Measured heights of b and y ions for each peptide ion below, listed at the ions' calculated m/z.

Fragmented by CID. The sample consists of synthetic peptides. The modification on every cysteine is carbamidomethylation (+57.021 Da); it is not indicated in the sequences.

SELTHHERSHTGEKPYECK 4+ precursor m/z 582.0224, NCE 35
217.08 = 0.09 "b2",
307.14 = 0.12 "y2",
330.17 = 0.02 "b3",
330.83 = 0.01 "b8(3+)",
348.65 = 0.18 "y5(2+)",
412.70 = 0.03 "y6(2+)",
417.69 = 0.03 "b7(2+)",
431.21 = 0.02 "b4",
436.19 = 0.01 "y3",
458.22 = 0.01 "b12(3+)",
477.22 = 0.03 "y7(2+)",
495.74 = 0.09 "b8(2+)",
497.91 = 0.06 "y12(3+)",
501.23 = 0.05 "b13(3+)",
505.73 = 0.02 "y8(2+)",
539.26 = 0.05 "b9(2+)",
540.92 = 0.11 "y13(3+)",
543.93 = 0.31 "b14(3+)",
556.26 = 0.13 "y9(2+)",
568.27 = 0.19 "b5",
576.28 = 0.11 "b15(3+)",
586.61 = 0.02 "y14(3+)",
599.25 = 0.10 "y4",
607.79 = 0.06 "b10(2+)",
624.79 = 0.01 "y10(2+)",
630.63 = 0.02 "b16(3+)",
632.29 = 0.27 "y15(3+)",
658.31 = 0.04 "b11(2+)",
665.97 = 0.50 "y16(3+)",
668.30 = 0.09 "y11(2+)",
673.65 = 0.30 "b17(3+)",
686.82 = 0.04 "b12(2+)",
696.30 = 0.30 "y5",
703.67 = 1.00 "y17(3+)",
705.33 = 0.08 "b6",
726.99 = 0.16 "b18(3+)",
746.68 = 0.09 "y18(3+)",
751.34 = 0.27 "b13(2+)",
810.88 = 0.03 "y13(2+)",
815.39 = 0.26 "b14(2+)",
824.40 = 0.02 "y6",
834.37 = 0.03 "b7",
879.40 = 0.06 "y14(2+)",
990.48 = 0.03 "b8",
998.46 = 0.01 "y16(2+)",
1010.46 = 0.01 "y8"

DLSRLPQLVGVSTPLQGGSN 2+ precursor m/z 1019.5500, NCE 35
462.19 = 0.09 "y5",
472.25 = 0.07 "b4",
540.31 = 0.05 "b10(2+)",
575.28 = 0.01 "y6",
585.34 = 0.58 "b5",
672.33 = 0.85 "y7",
682.39 = 0.02 "b6",
683.89 = 0.04 "b13(2+)",
773.38 = 0.26 "y8",
810.45 = 0.16 "b7",
852.99 = 0.04 "b16(2+)",
860.41 = 0.53 "y9",
861.98 = 0.05 "y17(2+)",
881.50 = 0.03 "b17(2+)",
905.49 = 0.01 "y18(2+)",
910.01 = 0.02 "b18(2+)",
923.53 = 0.47 "b8",
953.52 = 0.12 "b19(2+)",
959.48 = 0.08 "y10",
962.04 = 0.02 "y19(2+)",
1022.60 = 0.44 "b9",
1079.62 = 0.14 "b10",
1115.57 = 0.20 "y12",
1178.69 = 1.00 "b11",
1228.65 = 0.08 "y13",
1265.72 = 0.25 "b12",
1366.77 = 0.58 "b13",
1453.76 = 0.55 "y15",
1566.85 = 0.04 "y16",
1576.91 = 0.08 "b15",
1704.96 = 0.05 "b16"

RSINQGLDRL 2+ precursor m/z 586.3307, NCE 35
244.14 = 0.02 "b2",
288.20 = 0.63 "y2",
300.17 = 0.01 "b5(2+)",
328.68 = 0.03 "b6(2+)",
351.20 = 0.01 "y6(2+)",
357.22 = 0.05 "b3",
385.22 = 0.02 "b7(2+)",
403.23 = 0.04 "y3",
442.73 = 0.02 "b8(2+)",
464.76 = 0.02 "y8(2+)",
471.27 = 0.13 "b4",
508.28 = 0.06 "y9(2+)",
516.31 = 0.04 "y4",
520.78 = 0.36 "b9(2+)",
573.34 = 0.09 "y5",
599.33 = 0.09 "b5",
656.35 = 0.08 "b6",
701.39 = 0.05 "y6",
769.43 = 0.18 "b7",
815.44 = 0.05 "y7",
884.46 = 1.00 "b8",
928.52 = 0.05 "y8",
1015.55 = 0.17 "y9"

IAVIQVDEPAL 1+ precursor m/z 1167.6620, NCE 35
397.28 = 0.01 "b4",
429.23 = 0.03 "y4",
525.34 = 0.04 "b5",
624.41 = 0.13 "b6",
643.33 = 0.04 "y6",
739.43 = 0.13 "b7",
771.39 = 0.10 "y7",
868.48 = 1.00 "b8",
884.47 = 0.06 "y8",
965.53 = 0.06 "b9",
983.54 = 0.02 "y9",
1036.57 = 0.33 "b10"

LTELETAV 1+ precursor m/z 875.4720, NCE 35
344.18 = 0.03 "b3",
419.21 = 0.02 "y4",
457.27 = 0.03 "b4",
532.30 = 0.02 "y5",
586.31 = 0.12 "b5",
661.34 = 0.02 "y6",
687.36 = 0.19 "b6",
758.39 = 1.00 "b7"

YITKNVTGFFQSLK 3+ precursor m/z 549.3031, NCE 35
277.15 = 0.11 "b2",
311.68 = 0.02 "y5(2+)",
347.23 = 0.04 "y3",
360.21 = 0.02 "b6(2+)",
378.20 = 0.01 "b3",
385.22 = 0.05 "y6(2+)",
410.73 = 0.15 "b7(2+)",
413.73 = 0.04 "y7(2+)",
439.24 = 0.03 "b8(2+)",
464.25 = 0.08 "y8(2+)",
475.29 = 0.05 "y4",
512.78 = 0.04 "b9(2+)",
513.78 = 0.05 "y9(2+)",
586.31 = 0.01 "b10(2+)",
622.36 = 0.18 "y5",
634.85 = 0.02 "y11(2+)",
650.34 = 0.03 "b11(2+)",
685.38 = 1.00 "y12(2+)",
719.41 = 0.06 "b6",
741.92 = 0.05 "y13(2+)",
750.40 = 0.02 "b13(2+)",
769.42 = 0.06 "y6",
820.46 = 0.05 "b7",
826.45 = 0.23 "y7",
877.48 = 0.04 "b8",
927.49 = 0.03 "y8",
1024.55 = 0.01 "b9"